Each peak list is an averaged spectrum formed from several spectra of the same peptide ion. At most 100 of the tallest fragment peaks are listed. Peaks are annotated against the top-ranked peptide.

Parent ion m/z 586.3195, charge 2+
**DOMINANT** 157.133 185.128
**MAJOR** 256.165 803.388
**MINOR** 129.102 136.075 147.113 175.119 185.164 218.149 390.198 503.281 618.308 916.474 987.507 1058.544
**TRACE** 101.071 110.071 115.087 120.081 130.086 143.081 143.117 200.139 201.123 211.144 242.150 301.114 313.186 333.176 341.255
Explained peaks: b2 185.13 | a2 157.13 | b3 256.17 | y8 803.39 | y10 987.51 | y1-H2O 129.10 | y9 916.47 | y2 218.15 | y5 503.28 | y1 147.11 | y11 1058.54 | y6 618.31 | y4 390.20 | y1-NH3 130.09 | int. GQD 301.11 | Q immonium 101.07 | int. AIG 242.15 | y3 333.18 | int. AAIG 313.19 | int. AA 143.08 | y2-NH3 201.12 | y2-H2O 200.14 | int. AA-CO 115.09
Peptide matches:
* IAAIGQDLGDAK (prob. 99%)
Mods: none; Chemical formula: C50H86N14O18; Bonds covered: 10 of 11; Protein match: Allantoinase (allB, P77671); Protein positions: 30-41

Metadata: The sample under study is from Escherichia coli. Spectra were acquired by HCD fragmentation.